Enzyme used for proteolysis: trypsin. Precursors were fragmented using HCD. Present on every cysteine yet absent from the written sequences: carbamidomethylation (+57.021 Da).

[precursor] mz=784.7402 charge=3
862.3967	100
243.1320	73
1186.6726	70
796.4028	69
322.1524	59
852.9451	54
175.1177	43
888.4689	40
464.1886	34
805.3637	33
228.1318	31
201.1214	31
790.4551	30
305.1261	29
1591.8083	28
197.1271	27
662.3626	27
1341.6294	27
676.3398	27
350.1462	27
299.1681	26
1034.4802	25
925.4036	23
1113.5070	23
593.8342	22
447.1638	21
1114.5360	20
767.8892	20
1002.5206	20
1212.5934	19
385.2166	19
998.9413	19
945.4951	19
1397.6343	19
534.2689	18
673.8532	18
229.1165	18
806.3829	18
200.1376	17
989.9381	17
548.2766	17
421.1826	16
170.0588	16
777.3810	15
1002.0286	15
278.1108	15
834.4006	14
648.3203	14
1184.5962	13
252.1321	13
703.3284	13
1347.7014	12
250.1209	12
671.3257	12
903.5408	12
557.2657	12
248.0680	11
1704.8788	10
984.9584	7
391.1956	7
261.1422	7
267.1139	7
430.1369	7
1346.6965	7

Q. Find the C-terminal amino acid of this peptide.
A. R (arginine).

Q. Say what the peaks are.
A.
y1	175.1177
y3	421.1826
y4	534.2689
y5	662.3626
y6	790.4551
y7	903.5408
y9	1186.6726
y9(2+)	593.8342
y10	1346.6965
y10(2+)	673.8532
y12(2+)	767.8892
y13	1591.8083
y13(2+)	796.4028
y14	1704.8788
y14(2+)	852.9451
y15(2+)	888.4689
y17(2+)	1002.0286
b2	350.1462
b3	464.1886
b5	648.3203
b3-NH3	447.1638
a2	322.1524
int. NL-CO	200.1376
int. NL	228.1318
int. YN	278.1108
int. NLA	299.1681
int. YNL	391.1956

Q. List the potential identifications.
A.
1. WYNLAIGSTCPWLKKIMDR (0.99)

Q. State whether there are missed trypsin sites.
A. Missed cleavages: 2; C-terminal to K14 and K15.